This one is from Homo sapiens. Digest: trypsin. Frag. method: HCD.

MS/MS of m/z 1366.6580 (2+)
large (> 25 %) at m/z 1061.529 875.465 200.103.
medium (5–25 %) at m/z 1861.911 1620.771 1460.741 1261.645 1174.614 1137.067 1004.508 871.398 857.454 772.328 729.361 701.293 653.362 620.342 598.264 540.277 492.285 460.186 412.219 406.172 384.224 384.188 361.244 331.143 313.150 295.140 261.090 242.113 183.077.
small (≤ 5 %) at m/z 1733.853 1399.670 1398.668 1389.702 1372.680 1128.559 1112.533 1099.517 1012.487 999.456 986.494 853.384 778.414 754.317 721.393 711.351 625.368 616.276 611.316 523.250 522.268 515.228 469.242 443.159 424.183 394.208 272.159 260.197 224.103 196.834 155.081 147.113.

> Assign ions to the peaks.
{"147.113": "y1", "260.197": "y2", "361.244": "y3", "492.285": "y4", "620.342": "y5", "721.393": "y6", "778.414": "y7", "875.465": "y8", "1004.508": "y9", "1061.529": "y10", "1174.614": "y11", "1261.645": "y12", "1389.702": "y13", "1460.741": "y14", "1620.771": "y15", "1733.853": "y16", "1861.911": "y18", "1137.067": "y23²⁺", "200.103": "b2", "331.143": "b3", "460.186": "b4", "701.293": "b7", "772.328": "b8", "871.398": "b9", "999.456": "b11", "1112.533": "b12", "857.454": "y8-H2O", "986.494": "y9-H2O", "1372.680": "y13-NH3", "1128.559": "y23-NH3²⁺", "183.077": "b2-NH3", "443.159": "b4-NH3", "754.317": "b8-H2O", "853.384": "b9-H2O", "155.081": "PG internal", "224.103": "PGS-H2O internal", "242.113": "PGS internal", "261.090": "ME internal", "313.150": "PGSA internal", "384.188": "PGTQ internal", "412.219": "PGSAV internal", "469.242": "PGSAVG internal", "515.228": "PGTQM internal", "616.276": "PGTQMT internal"}

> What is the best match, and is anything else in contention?
AQMEPGSAVGALC(cam)AQSIGEPGTQMTLK 99%

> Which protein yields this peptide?
DNA-directed RNA polymerase III subunit RPC1 (POLR3A, O14802), residues 1025 to 1051.